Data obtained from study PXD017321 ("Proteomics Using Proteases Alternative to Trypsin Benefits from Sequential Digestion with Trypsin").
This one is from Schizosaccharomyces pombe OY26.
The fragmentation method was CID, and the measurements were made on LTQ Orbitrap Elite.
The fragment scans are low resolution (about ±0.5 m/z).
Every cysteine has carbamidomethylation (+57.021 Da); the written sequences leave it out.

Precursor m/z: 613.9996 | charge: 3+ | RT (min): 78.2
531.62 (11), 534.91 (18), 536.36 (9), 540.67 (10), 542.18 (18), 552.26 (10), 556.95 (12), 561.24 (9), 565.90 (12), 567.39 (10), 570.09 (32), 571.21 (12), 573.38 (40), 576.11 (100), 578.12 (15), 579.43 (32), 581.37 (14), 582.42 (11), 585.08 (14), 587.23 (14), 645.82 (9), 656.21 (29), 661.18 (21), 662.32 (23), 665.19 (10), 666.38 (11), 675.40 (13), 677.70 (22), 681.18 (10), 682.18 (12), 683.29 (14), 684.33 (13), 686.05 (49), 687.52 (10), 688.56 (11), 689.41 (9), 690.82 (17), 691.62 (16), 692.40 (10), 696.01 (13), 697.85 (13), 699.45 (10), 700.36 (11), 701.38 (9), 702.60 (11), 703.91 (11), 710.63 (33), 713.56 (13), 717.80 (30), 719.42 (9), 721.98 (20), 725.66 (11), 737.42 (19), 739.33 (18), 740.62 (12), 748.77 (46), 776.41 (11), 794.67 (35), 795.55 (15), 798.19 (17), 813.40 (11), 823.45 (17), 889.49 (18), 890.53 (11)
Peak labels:
b10++: 565.90
y15+++: 576.11
y5: 581.37
y6: 710.63
y13++: 748.77
b7: 776.41
b14++: 794.67
y7: 823.45
b8: 889.49
b8 M+1: 890.53
Interpretation: DTKNAVFLKIEAEKFS (almost certain)
Modifications: none; Chemical formula: C84H134N20O26; Matched intensity: 26%; Cleavages seen: 8 of 15; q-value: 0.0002; Taxon: Schizosaccharomyces pombe; Neutral mass: 1838.977 Da